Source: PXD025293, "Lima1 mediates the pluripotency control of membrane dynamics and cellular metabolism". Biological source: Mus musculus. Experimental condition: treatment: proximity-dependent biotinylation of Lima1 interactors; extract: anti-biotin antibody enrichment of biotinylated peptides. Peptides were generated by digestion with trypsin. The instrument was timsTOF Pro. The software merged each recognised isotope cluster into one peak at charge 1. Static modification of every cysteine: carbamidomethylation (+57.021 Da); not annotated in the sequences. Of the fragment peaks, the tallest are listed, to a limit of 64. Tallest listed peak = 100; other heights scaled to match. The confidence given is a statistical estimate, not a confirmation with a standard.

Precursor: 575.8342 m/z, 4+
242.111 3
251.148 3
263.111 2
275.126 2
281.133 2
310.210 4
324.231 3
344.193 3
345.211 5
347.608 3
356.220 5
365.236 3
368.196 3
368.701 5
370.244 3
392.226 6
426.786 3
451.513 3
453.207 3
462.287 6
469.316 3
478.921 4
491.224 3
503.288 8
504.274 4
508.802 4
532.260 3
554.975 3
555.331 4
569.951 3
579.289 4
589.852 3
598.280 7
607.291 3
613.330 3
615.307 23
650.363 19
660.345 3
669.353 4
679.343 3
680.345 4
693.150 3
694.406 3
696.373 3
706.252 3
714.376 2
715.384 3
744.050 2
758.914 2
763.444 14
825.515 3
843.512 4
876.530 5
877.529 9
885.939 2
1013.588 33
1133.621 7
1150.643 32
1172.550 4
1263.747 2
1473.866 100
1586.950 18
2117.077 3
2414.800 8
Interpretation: TTGLNQVLPLIHHLLFSLQR
Probability: 99%
Precursor error: -3.8 ppm
Matched intensity: 63%
Bonds covered: 9 of 19
Protein: Zinc finger BED domain-containing protein 6 (Zbed6, D2EAC2)
Position in protein: 709-728
Stretches of unproven order: T1-Q6, P9-I11, S17-R20
Peak assignments: 503.29 = y4+, 650.36 = y5+ +F, 763.44 = y6+ +L, 876.53 = y7+ +L, 1013.59 = y8+ +H, 1150.64 = y9+ +H, 1473.87 = y12+ +PLI, 1586.95 = y13+ +L, 843.51 = y14++ +V, 615.31 = b6+, 714.38 = b7+ +V, 1133.62 = y9-NH3+, 242.11 = b3-H2O+, 598.28 = b6-NH3+, 251.15 = internal IH, 275.13 = internal HH, 310.21 = internal VLP